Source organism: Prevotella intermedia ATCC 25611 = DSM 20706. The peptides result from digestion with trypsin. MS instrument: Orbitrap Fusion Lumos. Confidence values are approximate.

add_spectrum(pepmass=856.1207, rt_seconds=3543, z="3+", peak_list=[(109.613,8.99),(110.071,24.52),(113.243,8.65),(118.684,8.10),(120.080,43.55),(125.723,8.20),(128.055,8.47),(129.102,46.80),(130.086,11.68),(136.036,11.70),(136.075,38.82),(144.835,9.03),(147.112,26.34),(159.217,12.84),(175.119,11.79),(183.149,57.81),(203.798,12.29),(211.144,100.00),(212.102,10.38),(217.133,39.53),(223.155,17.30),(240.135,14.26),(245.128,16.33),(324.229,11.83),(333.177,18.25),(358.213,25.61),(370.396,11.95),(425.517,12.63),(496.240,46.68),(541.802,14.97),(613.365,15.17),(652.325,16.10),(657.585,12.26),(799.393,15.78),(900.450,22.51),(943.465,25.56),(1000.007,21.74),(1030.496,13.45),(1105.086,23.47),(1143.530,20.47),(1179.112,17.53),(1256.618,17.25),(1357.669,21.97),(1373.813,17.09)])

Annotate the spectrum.
imm F: 120.080
y1-H2O: 129.102
y1-NH3: 130.086
imm Y: 136.075
y1: 147.112
a2: 183.149
b2: 211.144
int PF-CO: 217.133
int PF: 245.128
int PLI: 324.229
y3: 333.177
b3: 358.213
y4: 496.240
y6: 652.325
y7: 799.393
y8: 900.450
y17 2+: 943.465
y18 2+: 1000.007
y20 2+: 1105.086
y10: 1143.530
y11: 1256.618
y12: 1357.669

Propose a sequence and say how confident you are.
LPFPLIADVDKTLNETFGVYGEK
ID confidence: secure
Close rivals: none found

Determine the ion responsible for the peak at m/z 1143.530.
That's y10 at m/z 1143.530, in other words the last 10 residues (NETFGVYGEK), charge 1+.

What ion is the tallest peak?
The peak at m/z 211.144 belongs to b2, i.e. the first 2 residues (LP), charge 1+.